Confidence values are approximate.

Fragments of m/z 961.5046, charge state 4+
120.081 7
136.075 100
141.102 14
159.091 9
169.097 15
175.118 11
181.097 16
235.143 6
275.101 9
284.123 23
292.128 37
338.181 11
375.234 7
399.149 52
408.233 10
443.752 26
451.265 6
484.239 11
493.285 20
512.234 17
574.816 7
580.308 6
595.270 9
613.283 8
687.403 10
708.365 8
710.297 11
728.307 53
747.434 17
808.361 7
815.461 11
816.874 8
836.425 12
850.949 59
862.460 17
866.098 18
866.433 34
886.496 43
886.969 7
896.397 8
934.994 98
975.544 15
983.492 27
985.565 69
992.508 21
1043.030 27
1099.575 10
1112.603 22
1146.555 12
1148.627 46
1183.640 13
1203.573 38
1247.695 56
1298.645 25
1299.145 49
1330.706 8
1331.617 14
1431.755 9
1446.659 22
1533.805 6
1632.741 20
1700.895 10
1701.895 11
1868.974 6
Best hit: KGSITSIQAVYVPADDLTDPAPATTFAHLDATTVLSR (99%)
Modified residues: none
Calculated mass: 3841.9738 Da
Mass error: +4.0 ppm
Matched intensity: 72%
Measured neutral mass: 3841.989 Da
Residues whose order the peaks leave open: K1-I7, P13-D16, P20-A21, P22-T24, A31-V34, L35-S36
Peak labels:
120.081	imm. F
136.075	imm. Y
169.097	b(2)-NH3
175.118	y(1)
235.143	b(5)-H2O^2
284.123	internal PAD
375.234	y(3)
399.149	internal PADD
408.233	b(8)^2
443.752	b(9)^2
493.285	b(10)^2
512.234	internal PADDL
574.816	b(11)^2
613.283	internal PADDLT
687.403	b(7)
747.434	y(7)
815.461	b(8)
850.949	y(16)^2
862.460	y(8)
866.098	y(25)^3
866.433	y(25)^3 isotope
886.496	b(9)
934.994	y(18)^2
975.544	y(9)
985.565	b(10)
992.508	y(19)^2
1043.030	y(20)^2
1099.575	y(21)^2
1112.603	y(10)
1148.627	b(11)
1183.640	y(11)
1247.695	b(12)
1298.645	y(25)^2
1299.145	y(25)^2 isotope
1330.706	y(12)
1431.755	y(13)
1700.895	y(16)
1701.895	y(16) isotope
1868.974	y(18)

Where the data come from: The sample: organism: Arabidopsis thaliana; strain: Col-0; material: purified chloroplasts from rosette leaves; time: about 9 weeks after sowing; medium: potting mix, short day (10 h light); extract: PreOmics iST lysis, S-trap tryptic digest. The protease used was trypsin. Spectra were acquired by HCD fragmentation; the instrument was Q Exactive HF.